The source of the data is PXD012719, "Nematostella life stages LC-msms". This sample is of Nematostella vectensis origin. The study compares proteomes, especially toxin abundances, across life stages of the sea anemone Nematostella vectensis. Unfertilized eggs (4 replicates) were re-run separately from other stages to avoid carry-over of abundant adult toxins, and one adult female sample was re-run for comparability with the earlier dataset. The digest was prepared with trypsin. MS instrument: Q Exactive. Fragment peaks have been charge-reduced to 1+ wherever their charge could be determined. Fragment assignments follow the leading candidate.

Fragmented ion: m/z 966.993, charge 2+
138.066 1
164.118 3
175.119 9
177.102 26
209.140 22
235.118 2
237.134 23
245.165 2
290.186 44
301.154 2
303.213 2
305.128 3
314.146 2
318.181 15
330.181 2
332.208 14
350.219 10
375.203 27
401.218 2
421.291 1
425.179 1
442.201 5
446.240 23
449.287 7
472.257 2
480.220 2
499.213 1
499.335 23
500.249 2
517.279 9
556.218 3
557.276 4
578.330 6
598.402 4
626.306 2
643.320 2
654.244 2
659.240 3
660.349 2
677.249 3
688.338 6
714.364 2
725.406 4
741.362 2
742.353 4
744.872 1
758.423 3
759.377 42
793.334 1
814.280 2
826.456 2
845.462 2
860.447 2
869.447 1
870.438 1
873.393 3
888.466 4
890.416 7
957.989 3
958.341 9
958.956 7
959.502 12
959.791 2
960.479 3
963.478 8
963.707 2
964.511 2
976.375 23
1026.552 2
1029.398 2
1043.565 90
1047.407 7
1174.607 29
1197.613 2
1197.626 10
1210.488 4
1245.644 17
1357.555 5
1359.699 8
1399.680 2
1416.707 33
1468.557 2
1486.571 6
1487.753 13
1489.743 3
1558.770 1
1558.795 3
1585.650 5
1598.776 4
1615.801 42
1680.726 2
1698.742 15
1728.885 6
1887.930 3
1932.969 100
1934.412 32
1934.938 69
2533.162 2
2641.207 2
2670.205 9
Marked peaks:
mz,ion
175.119,y1
303.213,y2
499.335,y4
598.402,y5
845.462,y7
1043.565,y9
1174.607,y10
1245.644,y11
1359.699,y12
1416.707,y13
1487.753,y14
1558.795,y15
1615.801,y16
1728.885,y17
318.181,b2
375.203,b3
446.240,b4
517.279,b5
688.338,b7
759.377,b8
890.416,b9
1399.680,y13-NH3
1598.776,y16-NH3
741.362,b8-H2O
742.353,b8-NH3
873.393,b9-NH3
177.102,a1
290.186,a2
660.349,a7
957.989,parent-H2O++
1932.969,parent
314.146,AAGN internal
Call: (cam)-FLGAAGNAMPTSC(cam)VPVKR - 0.60
Neutral mass: 1931.971 Da